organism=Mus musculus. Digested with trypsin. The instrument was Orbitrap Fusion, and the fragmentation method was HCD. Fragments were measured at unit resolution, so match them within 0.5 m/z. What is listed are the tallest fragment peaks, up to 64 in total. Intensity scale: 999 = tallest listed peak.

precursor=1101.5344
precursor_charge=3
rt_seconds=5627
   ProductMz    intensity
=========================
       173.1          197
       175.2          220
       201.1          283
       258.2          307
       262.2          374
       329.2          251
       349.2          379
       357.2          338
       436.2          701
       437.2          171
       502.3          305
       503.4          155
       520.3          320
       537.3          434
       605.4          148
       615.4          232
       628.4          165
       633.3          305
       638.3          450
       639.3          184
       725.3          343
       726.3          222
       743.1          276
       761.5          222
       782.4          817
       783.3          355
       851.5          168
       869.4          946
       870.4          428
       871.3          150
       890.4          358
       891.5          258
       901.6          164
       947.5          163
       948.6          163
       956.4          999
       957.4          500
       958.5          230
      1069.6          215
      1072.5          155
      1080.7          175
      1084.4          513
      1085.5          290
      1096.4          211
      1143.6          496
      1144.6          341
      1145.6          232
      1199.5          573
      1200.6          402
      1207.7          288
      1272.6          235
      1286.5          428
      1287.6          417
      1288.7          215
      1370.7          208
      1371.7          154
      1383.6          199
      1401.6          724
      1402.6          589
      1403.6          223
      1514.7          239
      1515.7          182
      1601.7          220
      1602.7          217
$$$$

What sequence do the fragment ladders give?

The precursor ion (m/z 1101.5344, charge 3+) has a neutral mass of 3301.581 Da.

Start at 19.018 (water plus a proton) and follow the y series from the C-terminus:
y2 262.2: +243.2 = maybe D + K/Q, or E + N, or G + W, or R + S; order not shown
y3 349.2: +87.0 = S
y4 436.2: +87.0 = S
y5 537.3: +101.1 = T
y6 638.3: +101.0 = T
y7 725.3: +87.0 = S
y8 782.4: +57.1 = G
y9 869.4: +87.0 = S
y10 956.4: +87.0 = S
y11 1084.4: +128.0 = K/Q
y12 1199.5: +115.1 = D
y13 1286.5: +87.0 = S
y14 1401.6: +115.1 = D
y15 1514.7: +113.1 = L/I
y16 1601.7: +87.0 = S
Step from the last y ion to MH+: 1700.9 = residues not identified by this step

b series, reading in from the N-terminus, initial value a proton (1.007):
b2 201.1: +200.1 = maybe A + E, or C + P, or L/I + S, or T + V; order not shown
b3 258.2: +57.1 = G
b4 357.2: +99.0 = V
b5 520.3: +163.1 = Y
b6 633.3: +113.0 = L/I
b7 761.5: +128.2 = K/Q
b8 890.4: +128.9 = E
b9 947.5: +57.1 = G
b11 1143.6: +196.1 = maybe P + V; order not shown

b 1143.6 plus y 1601.7 differs from the neutral mass plus two protons by 558.3 = residues not identified by this step

So far the sequence reads <200.1>GVYL(K/Q)EG<196.1><558.3>SLDSD(K/Q)SSGSTTSS<243.2>, with masses in place of the unread parts. I and L are not distinguished.

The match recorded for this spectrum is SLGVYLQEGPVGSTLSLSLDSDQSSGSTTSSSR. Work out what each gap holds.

200.1 Da is SL, whose residues add up to 200.116.
196.1 Da is PV, whose residues add up to 196.121.
558.3 Da is GSTLSL, whose residues add up to 558.301.
243.2 Da is SR, whose residues add up to 243.133.
Whole peptide: calculated 3301.580 Da, measured 3301.581.

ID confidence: 99%
Interpreted peaks: 173.1: a2, 175.2: y1 or y3(2+), 201.1: b2, 258.2: b3, 262.2: y2, 329.2: a4, 349.2: y3, 357.2: b4, 436.2: y4, 437.2: y4 isotope, 502.3: b5-H2O, 520.3: b5, 537.3: y5, 605.4: a6, 615.4: b6-H2O, 633.3: b6, 638.3: y6, 639.3: y6 isotope, 725.3: y7, 761.5: b7, 782.4: y8, 783.3: y8 isotope, 851.5: b17(2+), 869.4: y9, 870.4: y9 isotope, 890.4: b8, 891.5: b8 isotope, 901.6: y18(2+), 947.5: b9, 956.4: y10, 957.4: y10 isotope, 1080.7: y22(2+), 1084.4: y11, 1085.5: y11 isotope, 1143.6: b11, 1144.6: b11 isotope, 1199.5: y12, 1286.5: y13, 1370.7: b14-H2O, 1371.7: b14-H2O isotope, 1401.6: y14, 1402.6: y14 isotope, 1514.7: y15, 1515.7: y15 isotope, 1601.7: y16, 1602.7: y16 isotope